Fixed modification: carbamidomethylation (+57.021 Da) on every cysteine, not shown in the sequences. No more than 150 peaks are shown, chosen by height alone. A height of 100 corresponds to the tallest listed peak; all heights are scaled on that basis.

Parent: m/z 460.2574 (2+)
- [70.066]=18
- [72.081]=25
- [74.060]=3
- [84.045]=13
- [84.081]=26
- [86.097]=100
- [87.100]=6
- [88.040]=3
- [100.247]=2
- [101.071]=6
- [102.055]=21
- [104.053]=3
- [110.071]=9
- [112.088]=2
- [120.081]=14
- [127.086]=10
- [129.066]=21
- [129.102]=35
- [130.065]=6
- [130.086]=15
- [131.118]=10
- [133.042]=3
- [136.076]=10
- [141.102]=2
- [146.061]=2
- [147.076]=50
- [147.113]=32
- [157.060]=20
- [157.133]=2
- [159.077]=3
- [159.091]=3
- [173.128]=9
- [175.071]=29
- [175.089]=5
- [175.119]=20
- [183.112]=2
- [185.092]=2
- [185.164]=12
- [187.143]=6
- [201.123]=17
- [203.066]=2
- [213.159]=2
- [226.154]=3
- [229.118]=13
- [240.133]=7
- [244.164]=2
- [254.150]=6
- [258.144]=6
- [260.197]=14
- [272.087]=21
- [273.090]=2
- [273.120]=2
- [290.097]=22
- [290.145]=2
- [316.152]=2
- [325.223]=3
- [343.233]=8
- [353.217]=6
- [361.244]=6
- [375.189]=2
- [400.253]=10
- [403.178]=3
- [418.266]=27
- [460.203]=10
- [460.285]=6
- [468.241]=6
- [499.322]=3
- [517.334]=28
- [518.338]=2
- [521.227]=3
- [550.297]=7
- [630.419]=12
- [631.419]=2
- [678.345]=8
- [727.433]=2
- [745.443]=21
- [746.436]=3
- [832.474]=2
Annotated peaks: 72.081 immonium V, 74.060 immonium T, 84.081 immonium K-NH3, 86.097 immonium L/I, 87.100 immonium L/I 13C, 88.040 immonium D, 129.102 y1-H2O, 130.086 y1-NH3, 147.076 a2, 147.113 y1, 157.060 b2-H2O, 159.077 internal GT, 175.071 b2, 185.164 internal LV-CO, 201.123 y4-NH3²⁺, 203.066 internal SD, 213.159 internal LV, 229.118 internal DL, 240.133 internal VGT-H2O, 258.144 internal VGT, 260.197 y2, 272.087 b3-H2O, 273.090 b3-H2O 13C, 290.097 b3, 316.152 internal SDL, 343.233 y3-H2O, 361.244 y3, 375.189 a4, 400.253 y4-H2O, 403.178 b4, 418.266 y4, 499.322 y5-H2O, 517.334 y5, 518.338 y5 13C, 630.419 y6, 631.419 y6 13C, 727.433 y7-H2O, 745.443 y7, 832.474 y8
Possible sequences:
1) SSDLVGTIK (prob. 99%)
PTMs: none
Calculated mass: 918.5022 Da
Precursor error: -2.1 ppm
Cleavages seen: 8 of 8
Protein: Microtubule-associated protein futsch (DPMN_103399, A0A9D4H9P8)
Taxon: Dreissena polymorpha
Observed mass: 918.500 Da
Order not shown by the fragments: none

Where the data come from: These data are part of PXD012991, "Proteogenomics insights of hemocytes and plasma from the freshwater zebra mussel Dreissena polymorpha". The sample is from Dreissena polymorpha. Digested with trypsin. Acquisition instrument: Q Exactive.